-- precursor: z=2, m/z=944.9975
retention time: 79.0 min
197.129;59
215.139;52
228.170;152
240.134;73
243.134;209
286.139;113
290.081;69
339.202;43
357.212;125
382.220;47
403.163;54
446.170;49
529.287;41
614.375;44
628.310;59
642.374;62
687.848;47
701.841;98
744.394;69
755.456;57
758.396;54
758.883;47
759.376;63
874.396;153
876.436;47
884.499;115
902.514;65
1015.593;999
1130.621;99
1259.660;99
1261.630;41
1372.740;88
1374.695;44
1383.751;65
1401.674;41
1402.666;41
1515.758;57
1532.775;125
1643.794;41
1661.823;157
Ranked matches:
1. VKEC[+57.0215]LEDPQRFILEL | 99%
Modifications: carbamidomethylation on C4 | Formula: C84H137N21O26S | Theoretical neutral mass: 1887.9764 Da | Error: +2.1 ppm | Intensity explained: 74% | Bond coverage: 9 of 14 | Protein: Dihydrolipoyllysine-residue succinyltransferase component of 2-oxoglutarate dehydrogenase complex (SAMN04488557_3218, A0A1I7NSC6) | Residues: 420-434 | Residues whose order the peaks leave open: V1-K2, P8-R10, L13-L15
Peaks accounted for:
1015.593: y8
1130.621: y9
1259.660: y10
1372.740: y11
1532.775: y12
1661.823: y13
228.170: b2
357.212: b3
759.376: b6
874.396: b7
628.310: b10(2+)
1402.666: b11
701.841: b11(2+)
1515.758: b12
243.134: y2-H2O
1643.794: y13-H2O
339.202: b3-H2O
290.081: int. EC[+57.0215]
382.220: int. PQR
403.163: int. EC[+57.0215]L
529.287: int. PQRF
642.374: int. PQRFI
755.456: int. PQRFIL

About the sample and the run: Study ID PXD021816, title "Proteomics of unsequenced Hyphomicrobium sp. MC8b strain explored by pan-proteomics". The sample derives from Hyphomicrobium sp. MC8b. Experimental condition: strain: MC8b; material: cells; medium: mineral minimal medium; time: exponential phase; genome: PRJEB40967. The enzyme used for digestion was trypsin. The instrument was Q Exactive HF.